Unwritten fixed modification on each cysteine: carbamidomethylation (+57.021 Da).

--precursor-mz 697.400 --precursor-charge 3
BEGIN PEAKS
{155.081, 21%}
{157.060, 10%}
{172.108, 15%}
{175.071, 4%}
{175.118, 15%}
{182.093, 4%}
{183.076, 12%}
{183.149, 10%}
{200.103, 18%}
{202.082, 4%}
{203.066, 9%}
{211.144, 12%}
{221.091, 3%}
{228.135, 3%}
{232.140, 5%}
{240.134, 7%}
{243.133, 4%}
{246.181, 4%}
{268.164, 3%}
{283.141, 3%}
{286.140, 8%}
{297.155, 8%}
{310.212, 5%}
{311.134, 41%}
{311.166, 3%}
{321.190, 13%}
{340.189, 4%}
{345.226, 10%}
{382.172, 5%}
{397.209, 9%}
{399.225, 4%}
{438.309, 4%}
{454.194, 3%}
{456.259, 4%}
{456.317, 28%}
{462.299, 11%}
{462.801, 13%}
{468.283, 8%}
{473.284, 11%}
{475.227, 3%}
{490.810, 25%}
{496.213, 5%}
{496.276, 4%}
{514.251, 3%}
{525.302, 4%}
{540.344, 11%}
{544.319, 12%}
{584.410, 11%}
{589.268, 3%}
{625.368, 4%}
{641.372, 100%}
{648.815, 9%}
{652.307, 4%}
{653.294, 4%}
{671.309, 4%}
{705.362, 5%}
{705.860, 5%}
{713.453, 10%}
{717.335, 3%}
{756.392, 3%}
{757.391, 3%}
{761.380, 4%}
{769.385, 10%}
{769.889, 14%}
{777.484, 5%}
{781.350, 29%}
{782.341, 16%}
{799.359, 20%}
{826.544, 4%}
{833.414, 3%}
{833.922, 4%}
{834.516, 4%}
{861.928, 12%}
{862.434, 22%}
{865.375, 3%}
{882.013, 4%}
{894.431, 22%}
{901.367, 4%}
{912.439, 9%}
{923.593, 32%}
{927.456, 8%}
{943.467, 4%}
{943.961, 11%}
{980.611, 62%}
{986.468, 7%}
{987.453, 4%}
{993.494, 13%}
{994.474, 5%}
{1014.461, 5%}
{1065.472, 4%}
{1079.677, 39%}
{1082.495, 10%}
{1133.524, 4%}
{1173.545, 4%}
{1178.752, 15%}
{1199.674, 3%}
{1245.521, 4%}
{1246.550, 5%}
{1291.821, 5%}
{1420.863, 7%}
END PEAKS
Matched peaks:
  980.611 y9
  311.134 b3-NH3
  1079.677 y10
  923.593 y8
  781.350 b8-H2O
  456.317 y4
  490.810 y9^2
  894.431 b9-H2O
  155.081 int GP
  799.359 b8
  200.103 b2
  172.108 a2
  1178.752 y11
  462.801 y8^2+i
  993.494 b10-H2O
  183.076 b2-NH3
  211.144 int PL
  462.299 y8^2
  540.344 y10^2
  584.410 y5
  183.149 int PL-CO
  713.453 y6
  912.439 b9
  397.209 int GPLE
  468.283 int PLEK
  286.140 int GVE
  1420.863 y13
  310.212 int PLV
  382.172 b4-NH3
  496.213 b5-H2O
  1291.821 y12
  994.474 b10-NH3
  182.093 b2-H2O
  438.309 y4-H2O
  243.133 int EL
  826.544 y7
  652.307 b7-H2O
  246.181 y2
  653.294 b7-NH3
  882.013 y17^2
  399.225 int GVEL
  268.164 int GPL
Suggested sequence: QAQADGVELVVGPLEKPLVK
How sure: secure, 99%
Also possible: none found
Modified residues: none; Molecular formula: C94H160N24O29; Share of listed intensity explained: 56%; Backbone bonds with an ion: 13 of 19; Protein: Penicillin-binding protein activator (PA4423, Q9HVZ2); Protein positions: 307-326; Order taken from the database: Q1-A2, A4-V7, P17-L18, V19-K20

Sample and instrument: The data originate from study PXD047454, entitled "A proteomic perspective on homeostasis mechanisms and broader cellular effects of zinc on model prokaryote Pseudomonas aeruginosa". The material is from Pseudomonas aeruginosa PAO1. Experimental condition: material: cells; medium: M9 minimal medium; time: 16 h (mid-log phase). The digestion used trypsin. The peptides were measured on Q Exactive.